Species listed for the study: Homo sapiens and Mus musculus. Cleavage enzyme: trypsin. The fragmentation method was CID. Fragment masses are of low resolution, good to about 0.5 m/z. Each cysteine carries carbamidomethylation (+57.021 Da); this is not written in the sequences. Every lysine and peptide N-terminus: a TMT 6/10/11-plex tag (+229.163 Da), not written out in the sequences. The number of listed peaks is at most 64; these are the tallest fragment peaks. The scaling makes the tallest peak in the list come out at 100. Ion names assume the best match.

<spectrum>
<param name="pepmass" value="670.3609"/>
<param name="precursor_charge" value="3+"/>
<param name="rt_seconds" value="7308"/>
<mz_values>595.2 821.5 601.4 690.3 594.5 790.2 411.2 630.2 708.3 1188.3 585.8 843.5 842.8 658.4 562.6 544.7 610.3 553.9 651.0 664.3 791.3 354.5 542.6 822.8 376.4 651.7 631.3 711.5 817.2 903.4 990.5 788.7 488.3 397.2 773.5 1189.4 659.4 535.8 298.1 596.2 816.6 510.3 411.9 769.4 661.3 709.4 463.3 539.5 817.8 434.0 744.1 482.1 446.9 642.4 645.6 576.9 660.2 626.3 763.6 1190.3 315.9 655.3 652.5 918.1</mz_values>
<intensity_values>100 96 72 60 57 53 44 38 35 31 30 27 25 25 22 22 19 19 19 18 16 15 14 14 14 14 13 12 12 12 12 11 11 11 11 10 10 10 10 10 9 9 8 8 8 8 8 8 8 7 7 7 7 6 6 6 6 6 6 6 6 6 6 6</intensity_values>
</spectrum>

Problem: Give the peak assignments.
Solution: 434.0 = y4, 630.2 = y6 +PV, 790.2 = y7 +C, 903.4 = y8 +I, 990.5 = y9 +S, 1188.3 = y11 +PT, 594.5 = y11^2, 482.1 = b2 +DH, 595.2 = b3 +I, 298.1 = b3^2, 708.3 = b4 +L, 821.5 = b5 +L, 411.2 = b5^2, 510.3 = b7^2 +PT, 553.9 = b8^2 +S, 610.3 = b9^2 +I, 690.3 = b10^2 +C, 788.7 = b12^2 +PV, 918.1 = b15^2 +SGD, 585.8 = y11-18^2, 642.4 = y12-18^2, 544.7 = b8-18^2, 601.4 = b9-18^2, 822.8 = b13-18^2, 664.3 = parent-18^3, 596.2 = b3 isotope, 631.3 = y6 isotope, 709.4 = b4 isotope, 791.3 = y7 isotope, 1189.4 = y11 isotope

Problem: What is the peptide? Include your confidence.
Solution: DHILLPTSICPVSGDR
Confidence: 0.99

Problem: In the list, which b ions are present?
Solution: b2, b3, b4, b5, b7, b8, b9, b10, b12 and b15.

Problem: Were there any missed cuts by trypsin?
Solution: None were missed.